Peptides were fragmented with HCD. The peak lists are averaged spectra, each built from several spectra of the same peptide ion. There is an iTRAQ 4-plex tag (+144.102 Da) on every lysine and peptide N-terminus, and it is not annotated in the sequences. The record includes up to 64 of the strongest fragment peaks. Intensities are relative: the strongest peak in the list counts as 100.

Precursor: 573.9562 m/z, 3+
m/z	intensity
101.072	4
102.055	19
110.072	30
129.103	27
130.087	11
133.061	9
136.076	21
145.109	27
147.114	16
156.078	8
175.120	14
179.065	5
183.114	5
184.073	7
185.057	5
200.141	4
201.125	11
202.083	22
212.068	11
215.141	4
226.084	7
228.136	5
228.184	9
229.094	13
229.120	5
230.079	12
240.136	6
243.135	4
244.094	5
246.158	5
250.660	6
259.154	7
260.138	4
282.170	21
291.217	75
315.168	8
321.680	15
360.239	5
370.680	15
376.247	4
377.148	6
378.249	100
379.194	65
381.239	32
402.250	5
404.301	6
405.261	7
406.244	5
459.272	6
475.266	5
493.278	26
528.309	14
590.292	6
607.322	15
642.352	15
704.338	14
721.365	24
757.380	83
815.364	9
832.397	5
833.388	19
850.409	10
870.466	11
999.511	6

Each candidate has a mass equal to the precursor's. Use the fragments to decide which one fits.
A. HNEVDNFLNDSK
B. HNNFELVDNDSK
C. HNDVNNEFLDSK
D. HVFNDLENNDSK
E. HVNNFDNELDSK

Answer: D

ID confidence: confident
Fragment annotation: y1 at 291.217; y2 at 378.249; y3 at 493.278; y4 at 607.322; y5 at 721.365; y6 at 850.409; b1 at 282.170; b2 at 381.239; b3 at 528.309; b4 at 642.352; b4++ at 321.680; b5 at 757.380; b5++ at 379.194; b6 at 870.466; b7 at 999.511; y2-H2O at 360.239; y3-H2O at 475.266; y4-NH3 at 590.292; y5-NH3 at 704.338; y6-H2O at 832.397; y6-NH3 at 833.388; b5-NH3++ at 370.680; int. DL-CO at 201.125; int. ND-CO at 202.083; int. LE-CO at 215.141; int. EN-H2O at 226.084; int. NN at 229.094; int. DL at 229.120; int. ND at 230.079; int. LE at 243.135; int. EN at 244.094; int. FND at 377.148; imm(E) at 102.055; imm(H) at 110.072; whole tag at 145.109